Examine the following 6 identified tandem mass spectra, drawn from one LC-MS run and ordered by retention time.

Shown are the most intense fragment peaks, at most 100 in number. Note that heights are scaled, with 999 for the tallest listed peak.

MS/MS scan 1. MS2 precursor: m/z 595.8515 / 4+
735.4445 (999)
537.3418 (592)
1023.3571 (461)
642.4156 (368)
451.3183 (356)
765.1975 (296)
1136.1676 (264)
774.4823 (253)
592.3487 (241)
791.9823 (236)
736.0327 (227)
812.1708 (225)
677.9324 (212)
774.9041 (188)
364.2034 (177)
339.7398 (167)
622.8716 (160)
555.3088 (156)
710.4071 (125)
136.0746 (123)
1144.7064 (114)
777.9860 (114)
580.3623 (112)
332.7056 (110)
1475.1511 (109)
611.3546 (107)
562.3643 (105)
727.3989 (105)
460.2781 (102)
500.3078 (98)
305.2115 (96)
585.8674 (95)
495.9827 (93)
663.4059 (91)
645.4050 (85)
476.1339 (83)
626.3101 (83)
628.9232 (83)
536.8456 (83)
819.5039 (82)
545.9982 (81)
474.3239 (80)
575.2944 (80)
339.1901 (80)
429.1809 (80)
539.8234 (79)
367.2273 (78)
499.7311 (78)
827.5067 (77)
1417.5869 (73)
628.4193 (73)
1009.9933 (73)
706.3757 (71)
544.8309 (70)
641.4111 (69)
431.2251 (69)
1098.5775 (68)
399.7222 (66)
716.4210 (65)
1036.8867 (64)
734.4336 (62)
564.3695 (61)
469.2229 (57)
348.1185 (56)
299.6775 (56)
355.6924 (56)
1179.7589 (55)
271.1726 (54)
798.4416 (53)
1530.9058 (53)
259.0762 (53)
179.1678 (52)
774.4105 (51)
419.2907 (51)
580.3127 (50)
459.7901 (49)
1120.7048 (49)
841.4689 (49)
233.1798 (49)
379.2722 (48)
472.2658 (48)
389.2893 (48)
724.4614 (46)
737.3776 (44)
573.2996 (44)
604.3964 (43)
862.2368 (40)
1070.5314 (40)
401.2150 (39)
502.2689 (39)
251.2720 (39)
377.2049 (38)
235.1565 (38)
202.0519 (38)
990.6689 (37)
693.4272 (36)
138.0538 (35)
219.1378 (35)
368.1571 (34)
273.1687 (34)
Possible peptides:
#1 (+304.21)-RPVVLFGPIADIAM(+15.99)EK(+304.21): 99%
Molecular formula: C97[13C]14H184N22[15N]4O28S | Mass error: -3.2 ppm | Protein match: Tight junction protein 2 (TJP2, Q9UDY2) | Protein positions: 731-746 | Organism: Homo sapiens
Peak identities: {"451.3183": "y1+", "580.3623": "y2+", "727.3989": "y3+", "364.2034": "y3++", "798.4416": "y4+", "399.7222": "y4++", "537.3418": "b7++", "585.8674": "b8++", "642.4156": "b9++", "677.9324": "b10++", "735.4445": "b11++", "791.9823": "b12++", "827.5067": "b13++", "355.6924": "y3-NH3++", "734.4336": "y4-CH4SO+", "271.1726": "b2-NH3++"}

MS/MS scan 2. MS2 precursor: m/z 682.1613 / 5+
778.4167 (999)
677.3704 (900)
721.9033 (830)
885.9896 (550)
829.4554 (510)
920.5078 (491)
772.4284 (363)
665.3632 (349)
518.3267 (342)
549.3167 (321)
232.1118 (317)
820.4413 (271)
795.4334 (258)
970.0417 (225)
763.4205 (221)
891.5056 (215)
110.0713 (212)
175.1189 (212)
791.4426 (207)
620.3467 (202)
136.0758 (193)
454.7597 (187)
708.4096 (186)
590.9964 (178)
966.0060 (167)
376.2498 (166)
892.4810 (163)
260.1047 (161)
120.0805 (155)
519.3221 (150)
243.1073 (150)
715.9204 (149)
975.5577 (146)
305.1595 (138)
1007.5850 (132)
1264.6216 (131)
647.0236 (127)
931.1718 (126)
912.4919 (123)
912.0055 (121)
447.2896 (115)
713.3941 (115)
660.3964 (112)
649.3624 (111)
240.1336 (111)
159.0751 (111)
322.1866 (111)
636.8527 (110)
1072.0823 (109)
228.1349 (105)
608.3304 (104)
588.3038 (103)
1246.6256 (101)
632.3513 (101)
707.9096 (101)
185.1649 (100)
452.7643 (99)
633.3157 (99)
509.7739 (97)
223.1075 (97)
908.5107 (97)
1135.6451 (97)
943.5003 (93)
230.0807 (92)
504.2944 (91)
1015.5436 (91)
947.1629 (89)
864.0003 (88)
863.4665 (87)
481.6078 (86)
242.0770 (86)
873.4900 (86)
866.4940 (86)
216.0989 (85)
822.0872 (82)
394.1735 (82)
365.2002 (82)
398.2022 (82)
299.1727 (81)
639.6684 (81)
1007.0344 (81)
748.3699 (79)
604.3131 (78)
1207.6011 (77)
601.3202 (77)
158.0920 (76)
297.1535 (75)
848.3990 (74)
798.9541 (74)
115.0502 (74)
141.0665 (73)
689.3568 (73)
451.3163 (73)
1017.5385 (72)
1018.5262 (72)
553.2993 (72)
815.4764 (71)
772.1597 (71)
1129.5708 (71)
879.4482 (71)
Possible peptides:
#1 (+304.21)-AAAYNLVQHGITNLC(+57.02)VIGGDGSLTGANIFR: 99%
Molecular formula: C143[13C]7H241N41[15N]2O45S | Mass error: -2.5 ppm | Protein match: ATP-dependent 6-phosphofructokinase, liver type (PFKL, P17858) | Protein positions: 100-129 | Organism: Homo sapiens
Peak identities: {"175.1189": "y1+", "322.1866": "y2+", "549.3167": "y4+", "620.3467": "y5+", "677.3704": "y6+", "778.4167": "y7+", "891.5056": "y8+", "1207.6011": "y12+", "604.3131": "y12++", "1264.6216": "y13+", "689.3568": "y14++", "376.2498": "b1+", "447.2896": "b2+", "518.3267": "b3+", "795.4334": "b5+", "908.5107": "b6+", "1007.5850": "b7+", "1135.6451": "b8+", "636.8527": "b9++", "665.3632": "b10++", "721.9033": "b11++", "772.4284": "b12++", "829.4554": "b13++", "885.9896": "b14++", "966.0060": "b15++", "1015.5436": "b16++", "1072.0823": "b17++", "158.0920": "y1-NH3+", "305.1595": "y2-NH3+", "873.4900": "y8-H2O+", "1017.5385": "y10-H2O+", "1018.5262": "y10-NH3+", "509.7739": "y10-NH3++", "1246.6256": "y13-H2O+", "713.3941": "b11-NH3++", "763.4205": "b12-H2O++", "820.4413": "b13-H2O++", "1007.0344": "b16-NH3++", "115.0502": "internal GG", "141.0665": "internal TG-H2O", "159.0751": "internal TG", "216.0989": "internal TN", "228.1349": "internal NL", "232.1118": "internal C(+57.02)V-CO", "243.1073": "internal GAN", "260.1047": "internal C(+57.02)V", "299.1727": "internal ANI", "110.0713": "imm H", "120.0805": "imm F", "136.0758": "imm Y"}

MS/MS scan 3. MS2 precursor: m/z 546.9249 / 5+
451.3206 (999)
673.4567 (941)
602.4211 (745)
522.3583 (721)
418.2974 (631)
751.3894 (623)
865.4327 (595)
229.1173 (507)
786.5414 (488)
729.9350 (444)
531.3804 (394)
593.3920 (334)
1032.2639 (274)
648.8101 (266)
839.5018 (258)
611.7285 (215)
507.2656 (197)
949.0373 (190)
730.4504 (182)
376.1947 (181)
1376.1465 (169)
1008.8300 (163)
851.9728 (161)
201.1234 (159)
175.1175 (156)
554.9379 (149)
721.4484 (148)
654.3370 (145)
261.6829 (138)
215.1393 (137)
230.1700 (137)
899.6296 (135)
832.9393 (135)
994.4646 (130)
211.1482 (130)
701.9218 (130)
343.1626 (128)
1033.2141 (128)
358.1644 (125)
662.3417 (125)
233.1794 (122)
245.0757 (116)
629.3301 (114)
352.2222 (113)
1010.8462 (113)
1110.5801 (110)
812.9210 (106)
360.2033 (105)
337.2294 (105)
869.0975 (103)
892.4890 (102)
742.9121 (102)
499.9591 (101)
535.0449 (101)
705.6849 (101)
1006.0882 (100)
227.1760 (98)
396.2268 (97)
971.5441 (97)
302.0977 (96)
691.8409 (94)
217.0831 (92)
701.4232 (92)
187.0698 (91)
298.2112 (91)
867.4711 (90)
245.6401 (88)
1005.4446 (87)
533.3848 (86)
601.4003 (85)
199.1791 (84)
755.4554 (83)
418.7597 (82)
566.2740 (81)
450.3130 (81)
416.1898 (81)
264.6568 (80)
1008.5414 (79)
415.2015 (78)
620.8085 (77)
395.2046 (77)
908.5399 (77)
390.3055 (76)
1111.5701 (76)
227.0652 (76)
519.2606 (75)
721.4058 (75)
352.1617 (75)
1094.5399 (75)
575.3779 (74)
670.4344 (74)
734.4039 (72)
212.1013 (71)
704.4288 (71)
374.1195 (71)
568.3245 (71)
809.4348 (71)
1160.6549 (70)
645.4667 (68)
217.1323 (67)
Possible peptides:
#1 (+304.21)-LLAALLEDEGGSGRPLLQAAK(+304.21): 99%
Molecular formula: C109[13C]14H210N28[15N]4O36 | Mass error: -2.0 ppm | Protein match: Talin-1 (TLN1, Q9Y490) | Protein positions: 593-613 | Organism: Homo sapiens
Peak identities: {"451.3206": "y1+", "522.3583": "y2+", "261.6829": "y2++", "593.3920": "y3+", "721.4484": "y4+", "701.4232": "y11++", "729.9350": "y12++", "851.9728": "y14++", "568.3245": "y14+++", "418.2974": "b1+", "531.3804": "b2+", "602.4211": "b3+", "673.4567": "b4+", "786.5414": "b5+", "899.6296": "b6+", "892.4890": "b15++", "949.0373": "b16++", "704.4288": "y4-NH3+", "390.3055": "a1+", "298.2112": "internal ALL", "302.0977": "internal DEG", "374.1195": "internal EDE", "701.9218": "y11++ isotope"}

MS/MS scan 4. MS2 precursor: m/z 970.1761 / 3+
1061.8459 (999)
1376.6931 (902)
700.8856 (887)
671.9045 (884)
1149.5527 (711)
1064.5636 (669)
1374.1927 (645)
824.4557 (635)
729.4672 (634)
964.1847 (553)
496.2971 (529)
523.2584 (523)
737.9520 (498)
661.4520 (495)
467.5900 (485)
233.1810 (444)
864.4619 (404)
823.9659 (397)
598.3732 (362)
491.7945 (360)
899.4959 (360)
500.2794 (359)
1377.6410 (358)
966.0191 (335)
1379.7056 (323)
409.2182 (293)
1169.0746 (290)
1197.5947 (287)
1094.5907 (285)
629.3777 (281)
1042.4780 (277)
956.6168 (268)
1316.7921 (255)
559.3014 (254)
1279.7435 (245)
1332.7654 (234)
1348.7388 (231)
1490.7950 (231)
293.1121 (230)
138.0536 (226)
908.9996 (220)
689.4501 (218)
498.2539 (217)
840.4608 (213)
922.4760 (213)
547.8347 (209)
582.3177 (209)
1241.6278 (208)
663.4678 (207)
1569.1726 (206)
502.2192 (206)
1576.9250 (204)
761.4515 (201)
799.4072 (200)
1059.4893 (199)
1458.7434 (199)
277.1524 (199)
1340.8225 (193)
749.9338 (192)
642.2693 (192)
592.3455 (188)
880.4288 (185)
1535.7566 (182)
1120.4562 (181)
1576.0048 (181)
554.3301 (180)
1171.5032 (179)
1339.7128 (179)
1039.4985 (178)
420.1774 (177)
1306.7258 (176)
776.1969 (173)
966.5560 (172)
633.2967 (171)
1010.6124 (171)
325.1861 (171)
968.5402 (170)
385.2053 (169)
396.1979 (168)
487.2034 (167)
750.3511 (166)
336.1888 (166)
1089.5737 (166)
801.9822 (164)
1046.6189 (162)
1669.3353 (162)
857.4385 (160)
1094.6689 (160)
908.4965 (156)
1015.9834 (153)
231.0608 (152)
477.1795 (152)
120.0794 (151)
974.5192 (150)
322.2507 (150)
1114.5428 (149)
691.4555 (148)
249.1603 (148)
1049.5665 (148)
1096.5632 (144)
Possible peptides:
#1 (+304.21)-NYAEAK(+304.21)DVFLGMFLYEYAR: 90%
Molecular formula: C124[13C]14H204N26[15N]4O36S | Mass error: -2.1 ppm | Protein match: Albumin (ALB, P02768) | Protein positions: 342-360 | Organism: Homo sapiens
Peak identities: {"409.2182": "y3+", "1149.5527": "y9+", "582.3177": "b2+", "700.8856": "b7++", "823.9659": "b9++", "908.9996": "b11++", "974.5192": "b12++", "966.0191": "b12-NH3++", "1241.6278": "b16-H2O++", "554.3301": "a2+", "964.1847": "precursor-H2O+++", "120.0794": "imm F"}

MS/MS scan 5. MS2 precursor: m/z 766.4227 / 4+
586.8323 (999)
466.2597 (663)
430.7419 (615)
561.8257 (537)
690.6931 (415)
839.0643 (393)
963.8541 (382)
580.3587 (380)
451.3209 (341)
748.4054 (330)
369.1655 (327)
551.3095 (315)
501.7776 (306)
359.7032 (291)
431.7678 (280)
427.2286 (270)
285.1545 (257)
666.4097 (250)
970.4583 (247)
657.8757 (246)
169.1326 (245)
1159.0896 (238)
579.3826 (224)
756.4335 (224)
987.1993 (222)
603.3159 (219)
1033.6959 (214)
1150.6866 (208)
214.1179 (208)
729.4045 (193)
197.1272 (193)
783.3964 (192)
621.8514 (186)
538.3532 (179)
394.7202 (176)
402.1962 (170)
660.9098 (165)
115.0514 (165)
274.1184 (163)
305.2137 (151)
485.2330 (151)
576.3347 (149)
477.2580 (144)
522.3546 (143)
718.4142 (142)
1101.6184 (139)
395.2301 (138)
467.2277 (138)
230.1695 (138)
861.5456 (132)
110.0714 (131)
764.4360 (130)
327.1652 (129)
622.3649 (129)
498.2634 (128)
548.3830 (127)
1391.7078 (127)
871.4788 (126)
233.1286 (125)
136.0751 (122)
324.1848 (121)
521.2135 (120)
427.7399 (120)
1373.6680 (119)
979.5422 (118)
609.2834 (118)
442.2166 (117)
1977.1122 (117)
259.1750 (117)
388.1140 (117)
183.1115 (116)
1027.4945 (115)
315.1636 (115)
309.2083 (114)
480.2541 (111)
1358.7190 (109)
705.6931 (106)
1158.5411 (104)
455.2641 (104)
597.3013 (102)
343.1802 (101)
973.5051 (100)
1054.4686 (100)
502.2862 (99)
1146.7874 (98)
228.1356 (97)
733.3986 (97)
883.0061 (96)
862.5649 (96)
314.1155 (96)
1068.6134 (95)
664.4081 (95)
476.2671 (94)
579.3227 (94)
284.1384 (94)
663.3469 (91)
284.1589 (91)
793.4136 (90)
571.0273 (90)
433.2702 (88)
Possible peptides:
#1 (+304.21)-EAAAAAAAAVAAAAAAAAAAEPYPVSGAK(+304.21): 90%
Molecular formula: C123[13C]14H222N32[15N]4O42 | Mass error: -2.5 ppm | Protein match: RNA demethylase ALKBH5 (ALKBH5, Q6P6C2) | Protein positions: 29-57 | Organism: Homo sapiens
Peak identities: {"451.3209": "y1+", "522.3546": "y2+", "579.3826": "y3+", "666.4097": "y4+", "431.7678": "y6++", "561.8257": "y8++", "576.3347": "b3+", "718.4142": "b5+", "1101.6184": "b10+", "136.0751": "imm Y", "305.2137": "cleaved tag"}

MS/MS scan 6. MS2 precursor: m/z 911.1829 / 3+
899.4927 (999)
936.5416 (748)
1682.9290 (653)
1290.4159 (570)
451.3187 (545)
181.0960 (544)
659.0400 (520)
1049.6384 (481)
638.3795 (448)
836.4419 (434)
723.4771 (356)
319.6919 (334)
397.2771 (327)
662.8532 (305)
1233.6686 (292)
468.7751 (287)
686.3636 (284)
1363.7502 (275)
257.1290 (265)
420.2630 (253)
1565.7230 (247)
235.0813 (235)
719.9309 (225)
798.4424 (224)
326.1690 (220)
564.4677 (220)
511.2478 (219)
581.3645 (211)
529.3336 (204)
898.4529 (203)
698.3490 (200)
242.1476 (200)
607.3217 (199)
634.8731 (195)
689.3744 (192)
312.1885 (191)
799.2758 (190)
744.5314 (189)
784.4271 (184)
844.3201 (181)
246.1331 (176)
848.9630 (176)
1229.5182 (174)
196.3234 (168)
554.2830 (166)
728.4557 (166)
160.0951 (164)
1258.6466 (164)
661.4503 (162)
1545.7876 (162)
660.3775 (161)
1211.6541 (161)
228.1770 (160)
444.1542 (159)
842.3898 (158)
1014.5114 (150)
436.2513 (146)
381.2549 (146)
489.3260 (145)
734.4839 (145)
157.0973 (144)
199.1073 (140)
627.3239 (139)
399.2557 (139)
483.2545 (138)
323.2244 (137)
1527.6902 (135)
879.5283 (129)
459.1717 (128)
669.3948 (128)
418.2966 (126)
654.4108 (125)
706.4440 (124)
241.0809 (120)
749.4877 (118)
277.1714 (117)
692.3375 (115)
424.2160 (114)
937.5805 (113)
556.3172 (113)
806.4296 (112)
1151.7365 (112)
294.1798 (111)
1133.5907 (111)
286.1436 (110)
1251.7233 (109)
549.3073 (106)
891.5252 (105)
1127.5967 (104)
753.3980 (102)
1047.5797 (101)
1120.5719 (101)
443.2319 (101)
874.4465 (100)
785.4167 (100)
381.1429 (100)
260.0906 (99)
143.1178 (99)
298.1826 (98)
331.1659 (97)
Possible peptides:
#1 (+304.21)-LYGIQGIPTLIMLDPQGEVITR: 99%
Molecular formula: C118[13C]7H208N28[15N]2O35S | Mass error: -1.7 ppm | Protein match: Nucleoredoxin (NXN, Q6DKJ4) | Protein positions: 269-290 | Organism: Homo sapiens
Peak identities: {"899.4927": "y8+", "1014.5114": "y9+", "1127.5967": "y10+", "1258.6466": "y11+", "686.3636": "y12++", "1682.9290": "y15+", "1047.5797": "y19++", "418.2966": "b1+", "581.3645": "b2+", "638.3795": "b3+", "879.5283": "b5+", "936.5416": "b6+", "1049.6384": "b7+", "784.4271": "y7-H2O+", "785.4167": "y7-NH3+", "294.1798": "internal IPT-H2O", "312.1885": "internal IPT", "326.1690": "internal LDP", "511.2478": "internal PQGEV", "556.3172": "internal PTLIM", "669.3948": "internal PTLIML"}

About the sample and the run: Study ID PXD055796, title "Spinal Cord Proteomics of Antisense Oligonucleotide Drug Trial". The sample was sourced from Homo sapiens. Sample conditions: run type: fraction series; material: spinal cord tissue; extract: high-pH reversed-phase peptide fraction; fraction: 28. For digestion, trypsin was used. Instrument: Orbitrap Astral; fragmentation: HCD.